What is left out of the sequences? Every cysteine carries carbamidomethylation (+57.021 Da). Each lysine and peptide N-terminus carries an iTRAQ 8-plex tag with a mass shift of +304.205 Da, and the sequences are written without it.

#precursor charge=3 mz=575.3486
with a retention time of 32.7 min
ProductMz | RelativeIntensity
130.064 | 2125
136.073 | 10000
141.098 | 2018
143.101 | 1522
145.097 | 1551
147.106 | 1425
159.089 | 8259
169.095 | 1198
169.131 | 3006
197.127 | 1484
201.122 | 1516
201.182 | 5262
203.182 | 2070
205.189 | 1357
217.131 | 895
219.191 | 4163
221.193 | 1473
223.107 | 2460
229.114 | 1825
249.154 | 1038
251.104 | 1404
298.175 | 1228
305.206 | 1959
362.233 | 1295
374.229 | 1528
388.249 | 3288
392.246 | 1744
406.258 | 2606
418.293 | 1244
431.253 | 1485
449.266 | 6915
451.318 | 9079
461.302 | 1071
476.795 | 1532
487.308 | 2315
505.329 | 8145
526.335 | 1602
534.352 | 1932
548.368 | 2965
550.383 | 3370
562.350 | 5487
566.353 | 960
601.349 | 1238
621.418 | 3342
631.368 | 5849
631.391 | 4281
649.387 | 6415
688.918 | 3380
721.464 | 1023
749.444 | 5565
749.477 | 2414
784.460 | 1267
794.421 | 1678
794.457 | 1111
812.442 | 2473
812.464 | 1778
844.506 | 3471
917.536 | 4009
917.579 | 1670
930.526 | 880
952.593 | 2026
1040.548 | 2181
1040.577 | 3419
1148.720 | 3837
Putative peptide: TVPFPAWAVK [0.99]
PTMs: only the fixed ones
Monoisotopic mass: 1723.0282 Da
Explained intensity: 25%
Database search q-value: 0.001
Observed mass: 1723.024 Da
Order not fixed by the main ion series: P3-F4, P5-A6
Labelled peaks:
- y1, 451.32
- imm W, 159.09
- b2, 505.33
- b4, 749.44
- b6, 917.54
- y2, 550.38
- y3, 621.42
- b1, 406.26
- y5-NH3++, 431.25

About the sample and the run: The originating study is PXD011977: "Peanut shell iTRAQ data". Sample species: Arachis hypogaea. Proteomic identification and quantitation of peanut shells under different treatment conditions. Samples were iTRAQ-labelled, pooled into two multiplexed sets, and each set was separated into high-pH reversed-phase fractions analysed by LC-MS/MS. Recorded for this sample: run type: fraction series; material: shell; extract: high-pH reversed-phase peptide fraction; itraq channels: mixed treatment conditions. Cleaved with trypsin. Measured on TripleTOF 5600.